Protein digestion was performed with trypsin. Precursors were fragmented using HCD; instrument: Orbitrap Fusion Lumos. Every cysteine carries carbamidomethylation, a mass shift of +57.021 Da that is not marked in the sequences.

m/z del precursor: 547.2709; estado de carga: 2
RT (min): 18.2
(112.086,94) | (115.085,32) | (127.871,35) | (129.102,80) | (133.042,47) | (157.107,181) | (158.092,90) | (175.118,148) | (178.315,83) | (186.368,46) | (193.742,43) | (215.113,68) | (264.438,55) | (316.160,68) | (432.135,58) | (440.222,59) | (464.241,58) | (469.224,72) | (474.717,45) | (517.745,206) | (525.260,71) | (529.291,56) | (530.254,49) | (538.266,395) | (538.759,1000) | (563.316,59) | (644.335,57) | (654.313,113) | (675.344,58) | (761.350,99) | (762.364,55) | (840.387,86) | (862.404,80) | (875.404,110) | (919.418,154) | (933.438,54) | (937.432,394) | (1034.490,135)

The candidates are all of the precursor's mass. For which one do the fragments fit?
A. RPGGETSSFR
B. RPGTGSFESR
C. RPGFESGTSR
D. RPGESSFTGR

D fits best. b and y ions matched to peaks: 5 for A, 6 for B, 5 for C and 9 for D.

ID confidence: confident, 99%
Fragment ions:
- imm. R-17, 112.086
- y1-18, 157.107
- y1-17, 158.092
- y1, 175.118
- y2-17, 215.113
- y3-17, 316.160
- b4, 440.222
- y9^2, 469.224
- precursor-18^2, 538.266
- precursor-17^2, 538.759
- y6, 654.313
- b7, 761.350
- y8, 840.387
- b8, 862.404
- b9, 919.418
- y9, 937.432